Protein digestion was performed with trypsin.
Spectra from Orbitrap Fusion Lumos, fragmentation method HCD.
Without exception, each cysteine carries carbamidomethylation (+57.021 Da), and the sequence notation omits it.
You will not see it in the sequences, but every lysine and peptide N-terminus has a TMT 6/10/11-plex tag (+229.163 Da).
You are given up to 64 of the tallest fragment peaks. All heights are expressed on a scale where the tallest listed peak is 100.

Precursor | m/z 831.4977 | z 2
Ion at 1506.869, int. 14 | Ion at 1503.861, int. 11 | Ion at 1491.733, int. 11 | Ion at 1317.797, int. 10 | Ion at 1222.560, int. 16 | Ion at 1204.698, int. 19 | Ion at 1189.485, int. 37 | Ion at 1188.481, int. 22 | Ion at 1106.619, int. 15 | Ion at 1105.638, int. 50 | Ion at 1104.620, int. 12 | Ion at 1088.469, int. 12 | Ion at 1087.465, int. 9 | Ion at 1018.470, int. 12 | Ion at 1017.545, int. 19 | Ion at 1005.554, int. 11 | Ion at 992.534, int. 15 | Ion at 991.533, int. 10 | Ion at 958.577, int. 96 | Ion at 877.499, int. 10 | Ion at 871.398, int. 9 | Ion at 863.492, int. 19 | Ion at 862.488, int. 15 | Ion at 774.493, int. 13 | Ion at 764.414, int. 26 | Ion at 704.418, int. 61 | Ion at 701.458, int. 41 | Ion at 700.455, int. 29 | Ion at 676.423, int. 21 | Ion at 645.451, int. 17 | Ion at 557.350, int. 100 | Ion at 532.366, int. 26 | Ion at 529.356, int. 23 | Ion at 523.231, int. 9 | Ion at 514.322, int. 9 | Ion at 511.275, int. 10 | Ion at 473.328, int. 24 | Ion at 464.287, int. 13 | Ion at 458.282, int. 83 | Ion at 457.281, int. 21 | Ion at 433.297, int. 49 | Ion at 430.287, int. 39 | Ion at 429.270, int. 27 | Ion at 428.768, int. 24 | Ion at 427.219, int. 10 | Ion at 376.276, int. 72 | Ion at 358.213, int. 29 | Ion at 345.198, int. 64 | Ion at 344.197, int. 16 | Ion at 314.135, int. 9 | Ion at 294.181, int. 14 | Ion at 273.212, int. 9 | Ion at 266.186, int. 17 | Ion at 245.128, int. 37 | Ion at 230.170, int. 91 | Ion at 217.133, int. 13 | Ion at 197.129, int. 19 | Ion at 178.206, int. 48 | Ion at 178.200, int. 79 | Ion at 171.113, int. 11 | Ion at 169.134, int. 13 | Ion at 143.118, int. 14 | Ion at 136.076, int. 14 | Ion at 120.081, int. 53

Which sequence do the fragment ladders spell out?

Precursor m/z 831.4977, charge 2+, neutral mass 1660.981 Da.

The y ladder begins at 19.018 (water plus a proton) and is read from the C-terminus:
y1 376.276: +357.258 = K(+229.16)
y2 433.297: +57.021 = G
y3 532.366: +99.069 = V
y4 645.451: +113.085 = L/I
y5 774.493: +129.042 = E
y7 958.577: +184.084 = a gap, perhaps P + S
y8 1105.638: +147.061 = F
y10 1317.797: +212.159 = a gap, perhaps L/I + V
End of the y ladder to MH+: 344.19 = D with the terminal +229.16

The b ions, taken from the N-terminus, build up from a proton (1.007):
b1 345.198: +344.191 = D with the terminal +229.16
b2 458.282: +113.084 = L/I
b3 557.350: +99.068 = V
b4 704.418: +147.068 = F
b ion 1017.545: +313.127 = a gap, left open

Partial sequence: DLVF[gap 184.084]ELVGK. L stands for leucine or isoleucine, which have the same mass.

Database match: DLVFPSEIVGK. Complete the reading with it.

184.084 Da is PS, whose residues add up to 184.085.
Total: 1660.981 Da calculated, 1660.981 Da from the precursor.

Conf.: near certain, 99%
What each peak is: 376.28 -> y(1) | 433.30 -> y(2) | 532.37 -> y(3) | 645.45 -> y(4) | 774.49 -> y(5) | 958.58 -> y(7) | 1105.64 -> y(8) | 1317.80 -> y(10) | 345.20 -> b(1) | 458.28 -> b(2) | 557.35 -> b(3) | 704.42 -> b(4) | 1017.55 -> b(7) | 430.29 -> a(2) | 529.36 -> a(3) | 676.42 -> a(4) | 217.13 -> internal FP-CO | 245.13 -> internal FP | 314.14 -> internal PSE | 344.20 -> internal VFP | 427.22 -> internal PSEI | 457.28 -> internal LVFP | 120.08 -> imm(F) | 230.17 -> whole tag